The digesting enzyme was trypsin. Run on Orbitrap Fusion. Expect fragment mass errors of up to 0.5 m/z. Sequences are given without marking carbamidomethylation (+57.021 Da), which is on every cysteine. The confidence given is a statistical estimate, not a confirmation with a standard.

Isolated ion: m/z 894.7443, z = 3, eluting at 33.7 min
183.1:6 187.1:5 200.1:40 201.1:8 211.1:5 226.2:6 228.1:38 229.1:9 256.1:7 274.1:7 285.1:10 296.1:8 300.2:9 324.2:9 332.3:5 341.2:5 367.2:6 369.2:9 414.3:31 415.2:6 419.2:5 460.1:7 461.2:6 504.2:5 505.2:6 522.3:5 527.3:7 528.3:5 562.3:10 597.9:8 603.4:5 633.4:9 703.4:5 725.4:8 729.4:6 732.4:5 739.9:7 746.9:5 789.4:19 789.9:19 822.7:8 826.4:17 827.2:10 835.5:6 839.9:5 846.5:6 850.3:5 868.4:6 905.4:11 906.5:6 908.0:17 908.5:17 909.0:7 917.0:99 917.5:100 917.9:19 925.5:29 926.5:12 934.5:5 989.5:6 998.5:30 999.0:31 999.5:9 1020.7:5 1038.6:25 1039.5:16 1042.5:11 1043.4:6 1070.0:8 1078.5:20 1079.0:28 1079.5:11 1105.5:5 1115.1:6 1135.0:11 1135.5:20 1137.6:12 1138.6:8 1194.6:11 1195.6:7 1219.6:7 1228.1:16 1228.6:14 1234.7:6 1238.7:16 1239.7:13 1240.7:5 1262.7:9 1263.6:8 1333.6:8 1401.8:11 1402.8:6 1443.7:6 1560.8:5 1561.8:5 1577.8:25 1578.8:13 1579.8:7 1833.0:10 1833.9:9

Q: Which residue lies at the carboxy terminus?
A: That is lysine (K).

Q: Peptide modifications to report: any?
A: No, nothing to report.

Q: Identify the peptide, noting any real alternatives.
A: NLGEICYPGTPFAGYHSDLEENAK
How sure: 0.99

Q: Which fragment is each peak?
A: [(917.0, "y17++"), (200.1, "a2 or y2-H2O"), (228.1, "b2"), (414.3, "b4"), (998.5, "y18++"), (1577.8, "y14"), (1078.5, "y19++"), (789.4, "y14++"), (908.0, "y17-H2O++"), (1228.1, "y22++"), (1578.8, "y14 isotope"), (1042.5, "y9"), (1135.0, "y20++"), (905.4, "y8"), (285.1, "b3"), (1833.0, "y17"), (1262.7, "y11"), (1833.9, "y17 isotope"), (1333.6, "y12"), (1263.6, "y11 isotope"), (527.3, "b5"), (906.5, "y8 isotope"), (415.2, "b4 isotope"), (989.5, "y18-H2O++"), (868.4, "y16++"), (1043.4, "y9 isotope"), (211.1, "b2-NH3"), (839.9, "y15++"), (850.3, "b7"), (603.4, "y10++"), (332.3, "y3"), (1105.5, "b10"), (703.4, "y6")]

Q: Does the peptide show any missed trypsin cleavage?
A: There are none.

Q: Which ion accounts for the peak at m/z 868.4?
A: The peak at m/z 868.4 is the ion y16++, which here means the last 16 residues (GTPFAGYHSDLEENAK), charge 2+.

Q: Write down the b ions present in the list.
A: b2, b3, b4, b5, b7 and b10.

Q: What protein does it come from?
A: Metallophosphoesterase (Nmar_1212, A9A5V3), residues 207 to 230.